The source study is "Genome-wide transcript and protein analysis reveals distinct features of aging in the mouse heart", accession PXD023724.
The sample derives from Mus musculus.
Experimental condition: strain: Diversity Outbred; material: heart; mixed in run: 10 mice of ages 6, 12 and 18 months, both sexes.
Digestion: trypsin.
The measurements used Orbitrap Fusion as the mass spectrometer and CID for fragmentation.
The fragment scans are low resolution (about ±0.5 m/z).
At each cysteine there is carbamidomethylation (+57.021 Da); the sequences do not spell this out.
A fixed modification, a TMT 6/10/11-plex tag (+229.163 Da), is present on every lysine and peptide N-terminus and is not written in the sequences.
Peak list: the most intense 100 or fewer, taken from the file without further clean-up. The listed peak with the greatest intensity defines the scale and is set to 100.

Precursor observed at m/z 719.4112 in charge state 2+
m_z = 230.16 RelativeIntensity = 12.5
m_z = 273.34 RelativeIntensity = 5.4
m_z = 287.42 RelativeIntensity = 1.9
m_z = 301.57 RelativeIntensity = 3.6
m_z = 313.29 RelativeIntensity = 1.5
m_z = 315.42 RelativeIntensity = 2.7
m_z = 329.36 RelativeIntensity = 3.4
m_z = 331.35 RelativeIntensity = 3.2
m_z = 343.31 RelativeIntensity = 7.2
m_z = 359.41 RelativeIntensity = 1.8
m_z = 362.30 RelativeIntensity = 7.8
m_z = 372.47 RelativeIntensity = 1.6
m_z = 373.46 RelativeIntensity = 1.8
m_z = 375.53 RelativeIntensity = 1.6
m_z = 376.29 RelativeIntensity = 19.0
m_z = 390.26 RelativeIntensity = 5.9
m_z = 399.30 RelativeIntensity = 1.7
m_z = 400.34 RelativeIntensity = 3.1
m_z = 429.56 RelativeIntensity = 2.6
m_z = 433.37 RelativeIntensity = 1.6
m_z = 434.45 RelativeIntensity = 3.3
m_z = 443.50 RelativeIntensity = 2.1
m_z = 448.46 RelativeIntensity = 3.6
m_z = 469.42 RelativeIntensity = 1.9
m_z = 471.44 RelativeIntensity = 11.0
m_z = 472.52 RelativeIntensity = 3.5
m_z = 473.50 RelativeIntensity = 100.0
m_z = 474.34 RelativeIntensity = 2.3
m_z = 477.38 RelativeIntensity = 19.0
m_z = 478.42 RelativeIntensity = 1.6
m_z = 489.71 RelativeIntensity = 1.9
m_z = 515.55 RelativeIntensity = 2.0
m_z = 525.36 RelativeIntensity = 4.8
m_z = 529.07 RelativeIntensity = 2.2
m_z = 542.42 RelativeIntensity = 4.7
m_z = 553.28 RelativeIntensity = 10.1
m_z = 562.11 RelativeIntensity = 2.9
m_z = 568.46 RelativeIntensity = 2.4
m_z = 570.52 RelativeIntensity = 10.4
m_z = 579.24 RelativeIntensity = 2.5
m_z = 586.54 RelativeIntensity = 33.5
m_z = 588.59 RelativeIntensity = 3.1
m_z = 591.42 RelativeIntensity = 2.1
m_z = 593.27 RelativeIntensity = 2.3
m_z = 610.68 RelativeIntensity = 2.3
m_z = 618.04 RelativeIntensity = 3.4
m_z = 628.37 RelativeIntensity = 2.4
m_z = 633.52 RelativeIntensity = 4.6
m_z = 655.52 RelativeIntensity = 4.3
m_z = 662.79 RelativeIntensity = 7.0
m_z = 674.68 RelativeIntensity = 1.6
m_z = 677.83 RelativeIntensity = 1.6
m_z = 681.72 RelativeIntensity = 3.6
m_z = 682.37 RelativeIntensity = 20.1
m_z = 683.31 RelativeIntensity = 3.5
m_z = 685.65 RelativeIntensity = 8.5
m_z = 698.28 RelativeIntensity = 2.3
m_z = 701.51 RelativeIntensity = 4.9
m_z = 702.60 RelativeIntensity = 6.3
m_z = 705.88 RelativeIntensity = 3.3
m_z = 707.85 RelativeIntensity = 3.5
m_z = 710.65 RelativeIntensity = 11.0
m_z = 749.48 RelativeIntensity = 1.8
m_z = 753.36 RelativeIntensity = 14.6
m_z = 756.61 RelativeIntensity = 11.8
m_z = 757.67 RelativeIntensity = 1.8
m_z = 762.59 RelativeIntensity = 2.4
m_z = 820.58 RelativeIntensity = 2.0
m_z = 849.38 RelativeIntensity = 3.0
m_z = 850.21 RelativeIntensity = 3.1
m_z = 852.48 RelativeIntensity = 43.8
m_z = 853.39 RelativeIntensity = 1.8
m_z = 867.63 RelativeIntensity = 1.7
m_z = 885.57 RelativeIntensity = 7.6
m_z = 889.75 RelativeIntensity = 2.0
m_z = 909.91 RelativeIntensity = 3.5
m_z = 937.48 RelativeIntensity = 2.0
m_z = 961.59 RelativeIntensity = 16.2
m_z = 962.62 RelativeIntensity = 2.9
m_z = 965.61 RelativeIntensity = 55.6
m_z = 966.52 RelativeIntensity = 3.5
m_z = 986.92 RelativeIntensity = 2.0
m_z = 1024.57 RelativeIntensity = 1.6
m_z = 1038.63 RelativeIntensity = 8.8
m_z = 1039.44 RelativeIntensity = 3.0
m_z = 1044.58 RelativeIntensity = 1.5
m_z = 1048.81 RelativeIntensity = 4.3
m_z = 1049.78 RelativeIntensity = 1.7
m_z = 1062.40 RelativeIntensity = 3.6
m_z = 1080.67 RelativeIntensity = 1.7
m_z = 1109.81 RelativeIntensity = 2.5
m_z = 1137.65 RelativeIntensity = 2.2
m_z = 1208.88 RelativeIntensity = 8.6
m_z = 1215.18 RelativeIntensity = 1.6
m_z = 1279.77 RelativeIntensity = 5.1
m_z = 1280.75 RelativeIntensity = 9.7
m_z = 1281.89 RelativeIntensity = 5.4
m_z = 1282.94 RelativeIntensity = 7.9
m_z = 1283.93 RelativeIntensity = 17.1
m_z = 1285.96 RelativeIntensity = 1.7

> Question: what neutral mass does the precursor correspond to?
The expression (m/z − 1.00728) × 2 evaluates to 1436.808 Da.

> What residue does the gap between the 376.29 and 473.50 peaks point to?
The gap comes to 97.21. The residue that fits is proline (P), residue mass 97.05.

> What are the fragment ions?
- y1, 376.29
- y2, 473.50
- y3, 586.54
- y4, 685.65
- y4²⁺, 343.31
- y5, 756.61
- y6, 885.57
- y7, 1048.81
- b1, 390.26
- b2, 553.28
- b3, 682.37
- b4, 753.36
- b5, 852.48
- b6, 965.61
- y3-H2O, 568.46
- a1, 362.30
- a2, 525.36
- precursor-H2O²⁺, 710.65
- y2+i, 474.34
- b3+i, 683.31
- y5+i, 757.67
- b5+i, 853.39
- b6+i, 966.52
- y7+i, 1049.78

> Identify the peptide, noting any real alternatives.
CYEAVLPK, confident, 99%

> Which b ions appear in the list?
b1, b2, b3, b4, b5 and b6.